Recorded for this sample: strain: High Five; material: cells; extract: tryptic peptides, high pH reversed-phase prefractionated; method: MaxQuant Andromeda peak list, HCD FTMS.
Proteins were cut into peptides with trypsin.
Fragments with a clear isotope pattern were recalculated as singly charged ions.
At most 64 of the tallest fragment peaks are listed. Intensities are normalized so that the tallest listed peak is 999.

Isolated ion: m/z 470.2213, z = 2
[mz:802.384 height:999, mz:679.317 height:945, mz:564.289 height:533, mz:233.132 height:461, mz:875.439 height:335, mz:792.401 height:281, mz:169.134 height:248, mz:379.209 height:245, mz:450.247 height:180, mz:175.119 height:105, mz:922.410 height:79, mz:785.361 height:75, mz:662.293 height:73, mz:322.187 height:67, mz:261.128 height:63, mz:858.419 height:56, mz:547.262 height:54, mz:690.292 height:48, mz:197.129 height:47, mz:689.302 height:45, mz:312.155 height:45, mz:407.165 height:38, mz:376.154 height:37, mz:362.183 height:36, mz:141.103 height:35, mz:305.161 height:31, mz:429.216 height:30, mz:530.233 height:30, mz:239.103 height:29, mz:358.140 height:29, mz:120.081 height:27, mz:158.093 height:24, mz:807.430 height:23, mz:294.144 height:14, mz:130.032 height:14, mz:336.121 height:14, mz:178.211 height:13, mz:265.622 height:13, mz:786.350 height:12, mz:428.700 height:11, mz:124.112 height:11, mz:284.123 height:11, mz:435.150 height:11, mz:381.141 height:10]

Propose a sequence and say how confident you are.
1) M(+15.99)LDNAGFR (0.99)

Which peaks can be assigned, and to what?
y1 at 175.119, y2 at 322.187, y3 at 379.209, y4 at 450.247, y5 at 564.289, y6 at 679.317, y7 at 792.401, b2 at 261.128, b3 at 376.154, y1-NH3 at 158.093, y2-NH3 at 305.161, y3-NH3 at 362.183, y5-NH3 at 547.262, y6-NH3 at 662.293, b2-CH4SO at 197.129, b3-CH4SO at 312.155, b3-H2O at 358.140, a2 at 233.132, immonium F at 120.081

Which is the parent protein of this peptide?
Uncharacterized protein LOC118278690 isoform X1 (LOC118278690, A0A9R0E6L3, Spodoptera frugiperda), residues 351 to 358; the same sequence is also encoded elsewhere (other genes: 3).

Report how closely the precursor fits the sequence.
Using the theoretical m/z of 470.2213, one obtains an error of 0.0 ppm.

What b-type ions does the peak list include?
b2 and b3.

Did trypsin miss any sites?
No missed sites.